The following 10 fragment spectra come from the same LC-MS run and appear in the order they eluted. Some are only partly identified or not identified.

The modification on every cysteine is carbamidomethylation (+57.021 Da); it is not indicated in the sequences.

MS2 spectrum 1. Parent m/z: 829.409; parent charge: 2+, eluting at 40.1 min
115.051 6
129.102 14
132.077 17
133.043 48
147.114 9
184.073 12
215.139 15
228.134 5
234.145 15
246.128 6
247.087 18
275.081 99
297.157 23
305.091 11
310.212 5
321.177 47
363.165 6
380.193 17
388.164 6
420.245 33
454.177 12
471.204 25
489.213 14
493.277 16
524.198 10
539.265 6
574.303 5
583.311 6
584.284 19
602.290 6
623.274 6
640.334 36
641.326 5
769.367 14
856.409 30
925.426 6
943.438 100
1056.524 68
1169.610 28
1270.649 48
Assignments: 1270.65 y11; 228.13 b2; 388.16 b3; 489.21 b4; 471.20 b4-H2O; 133.04 immonium C(cam)
Top hit: NLCTNTVHIDDVTR (less likely)

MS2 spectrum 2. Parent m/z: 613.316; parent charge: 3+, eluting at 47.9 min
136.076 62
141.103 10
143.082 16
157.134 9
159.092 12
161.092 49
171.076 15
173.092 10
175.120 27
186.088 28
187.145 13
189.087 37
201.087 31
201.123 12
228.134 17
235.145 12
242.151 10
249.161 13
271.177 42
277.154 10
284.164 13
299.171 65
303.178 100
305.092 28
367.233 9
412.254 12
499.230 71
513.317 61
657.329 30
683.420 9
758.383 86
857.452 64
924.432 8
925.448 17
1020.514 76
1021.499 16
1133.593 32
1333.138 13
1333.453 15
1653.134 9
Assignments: -
Top hit: not identified

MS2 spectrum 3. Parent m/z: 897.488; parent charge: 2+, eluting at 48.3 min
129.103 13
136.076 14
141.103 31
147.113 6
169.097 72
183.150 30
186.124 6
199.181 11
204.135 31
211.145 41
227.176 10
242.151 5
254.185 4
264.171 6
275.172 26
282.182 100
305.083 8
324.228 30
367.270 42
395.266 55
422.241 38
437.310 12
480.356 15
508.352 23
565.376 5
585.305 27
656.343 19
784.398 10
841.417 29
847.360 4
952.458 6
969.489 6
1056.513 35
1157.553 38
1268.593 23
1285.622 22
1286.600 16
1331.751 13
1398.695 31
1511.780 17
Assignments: -
Top hit: no reliable match

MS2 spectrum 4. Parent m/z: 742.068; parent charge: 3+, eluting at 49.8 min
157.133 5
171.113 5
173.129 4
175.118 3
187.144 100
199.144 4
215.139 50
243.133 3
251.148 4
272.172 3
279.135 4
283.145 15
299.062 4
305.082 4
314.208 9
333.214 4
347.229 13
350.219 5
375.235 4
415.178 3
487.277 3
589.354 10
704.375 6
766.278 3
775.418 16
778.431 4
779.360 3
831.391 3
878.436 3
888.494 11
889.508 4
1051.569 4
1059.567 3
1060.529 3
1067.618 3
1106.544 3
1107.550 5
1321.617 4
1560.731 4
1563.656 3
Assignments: -
Top hit: no reliable match

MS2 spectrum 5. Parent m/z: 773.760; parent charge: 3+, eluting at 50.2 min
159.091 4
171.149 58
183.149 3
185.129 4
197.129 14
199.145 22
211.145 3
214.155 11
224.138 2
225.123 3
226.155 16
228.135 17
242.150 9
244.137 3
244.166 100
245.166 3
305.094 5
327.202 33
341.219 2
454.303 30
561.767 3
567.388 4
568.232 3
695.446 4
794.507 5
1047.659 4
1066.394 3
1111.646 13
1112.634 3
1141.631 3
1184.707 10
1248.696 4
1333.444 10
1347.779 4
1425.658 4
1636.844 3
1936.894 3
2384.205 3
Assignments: 244.17 y2; 454.30 y4; 567.39 y5; 695.45 y6; 794.51 y7; 1111.65 y10; 1248.70 y11; 1347.78 y12; 199.15 b2; 327.20 b3; 226.16 y2-H2O; 1047.66 y10-CH4SO; 171.15 a2; 183.15 int(LP-CO); 211.15 int(LP); 214.16 int(QL-CO); 228.14 int(VQ); 242.15 int(QL); 341.22 int(VQL)
Top hit: VVQLNNDSTVHGM(+15.99)LVQLPLPK picked at isotope +1 (highly likely)

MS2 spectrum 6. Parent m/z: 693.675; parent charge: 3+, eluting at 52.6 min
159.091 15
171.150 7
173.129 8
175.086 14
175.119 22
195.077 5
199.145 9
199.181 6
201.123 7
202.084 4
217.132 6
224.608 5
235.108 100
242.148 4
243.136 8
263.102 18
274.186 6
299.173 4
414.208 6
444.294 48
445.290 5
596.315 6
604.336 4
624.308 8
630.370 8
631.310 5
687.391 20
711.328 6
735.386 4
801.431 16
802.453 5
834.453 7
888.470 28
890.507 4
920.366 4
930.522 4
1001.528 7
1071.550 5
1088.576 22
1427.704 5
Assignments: -
Top hit: unidentified

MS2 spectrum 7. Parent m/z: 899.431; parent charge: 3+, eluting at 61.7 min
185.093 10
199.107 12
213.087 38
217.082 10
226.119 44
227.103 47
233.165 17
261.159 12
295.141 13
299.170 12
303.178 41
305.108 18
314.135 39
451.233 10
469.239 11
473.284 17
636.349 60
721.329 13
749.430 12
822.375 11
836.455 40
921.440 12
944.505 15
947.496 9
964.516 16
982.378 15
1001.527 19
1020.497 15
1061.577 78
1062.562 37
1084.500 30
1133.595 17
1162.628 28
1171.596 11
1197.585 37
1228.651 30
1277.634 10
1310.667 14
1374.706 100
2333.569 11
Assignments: -
Top hit: not identified

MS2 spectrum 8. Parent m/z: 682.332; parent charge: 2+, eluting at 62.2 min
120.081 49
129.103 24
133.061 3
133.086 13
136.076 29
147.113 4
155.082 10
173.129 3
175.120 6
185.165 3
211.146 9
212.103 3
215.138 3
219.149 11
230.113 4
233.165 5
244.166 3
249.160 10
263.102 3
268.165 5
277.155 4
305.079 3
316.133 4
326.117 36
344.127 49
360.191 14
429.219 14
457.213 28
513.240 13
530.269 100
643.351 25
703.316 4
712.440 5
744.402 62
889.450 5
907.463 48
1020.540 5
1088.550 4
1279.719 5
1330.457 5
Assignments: -
Top hit: unassigned

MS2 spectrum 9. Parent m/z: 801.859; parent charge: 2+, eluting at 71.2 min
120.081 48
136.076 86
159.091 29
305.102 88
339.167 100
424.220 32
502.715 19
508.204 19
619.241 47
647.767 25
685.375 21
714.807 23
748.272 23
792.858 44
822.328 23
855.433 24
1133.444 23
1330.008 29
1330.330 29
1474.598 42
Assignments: -
Top hit: unassigned

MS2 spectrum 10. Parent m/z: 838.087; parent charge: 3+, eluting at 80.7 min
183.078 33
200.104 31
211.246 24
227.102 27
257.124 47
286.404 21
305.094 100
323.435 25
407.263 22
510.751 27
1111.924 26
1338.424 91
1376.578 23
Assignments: 407.26 y3; 200.10 b2; 257.12 b3; 183.08 b2-NH3
Top hit: AQGLDDDFIRDNQDFIIEFLK (about even)

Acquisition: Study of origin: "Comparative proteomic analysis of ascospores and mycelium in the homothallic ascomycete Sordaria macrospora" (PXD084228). Taxon: Sordaria macrospora. The study compares the proteomes of wild-type Sordaria macrospora sexual spores (ascospores) and vegetative mycelium to understand spore stress resistance. Three biological replicates per stage were analysed by label-free quantitative LC-MS after gel fractionation of each sample. Sample conditions: genotype: wild type; medium: SWG medium. Protein digestion was performed with trypsin. Fragmentation by HCD; spectra measured on Q Exactive HF.